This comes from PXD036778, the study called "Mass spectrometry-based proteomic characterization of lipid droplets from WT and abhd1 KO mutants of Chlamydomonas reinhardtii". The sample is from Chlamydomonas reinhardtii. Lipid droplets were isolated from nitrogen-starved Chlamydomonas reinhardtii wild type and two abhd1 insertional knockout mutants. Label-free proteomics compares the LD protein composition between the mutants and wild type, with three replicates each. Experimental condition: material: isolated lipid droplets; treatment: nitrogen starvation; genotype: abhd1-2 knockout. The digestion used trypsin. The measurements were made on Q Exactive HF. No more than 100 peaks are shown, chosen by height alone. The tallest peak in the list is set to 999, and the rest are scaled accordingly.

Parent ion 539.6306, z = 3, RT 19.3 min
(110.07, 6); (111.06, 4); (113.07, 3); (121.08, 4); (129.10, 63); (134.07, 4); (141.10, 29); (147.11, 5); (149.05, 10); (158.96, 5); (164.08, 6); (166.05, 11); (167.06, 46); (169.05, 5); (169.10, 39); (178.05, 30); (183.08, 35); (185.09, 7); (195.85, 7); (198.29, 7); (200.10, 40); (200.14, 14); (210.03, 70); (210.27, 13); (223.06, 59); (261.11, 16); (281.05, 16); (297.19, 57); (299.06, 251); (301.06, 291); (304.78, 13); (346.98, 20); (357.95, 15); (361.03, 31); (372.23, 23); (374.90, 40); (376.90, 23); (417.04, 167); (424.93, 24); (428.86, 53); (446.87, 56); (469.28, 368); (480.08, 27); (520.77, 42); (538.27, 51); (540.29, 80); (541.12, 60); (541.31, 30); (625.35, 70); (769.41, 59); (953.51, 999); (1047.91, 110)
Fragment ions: {"147.11": "y1", "372.23": "y3", "469.28": "y4", "769.41": "y8", "953.51": "y10", "541.31": "y11++", "625.35": "y13++", "200.10": "b2", "129.10": "y1-H2O", "183.08": "b2-NH3", "141.10": "int PA-CO", "169.10": "int PA", "185.09": "int PS", "200.14": "int AK", "297.19": "int PAK"}
Leading candidate: AQPAPAKPSAGATPPQK, 90%
Elemental formula: C71H117N21O22
Calculated monoisotopic mass: 1615.8682 Da
Explained intensity: 52%
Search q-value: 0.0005
Residues whose order the peaks leave open: A1-Q2, P3-A4, P5-A6, P8-S9, A10-T13, P15-Q16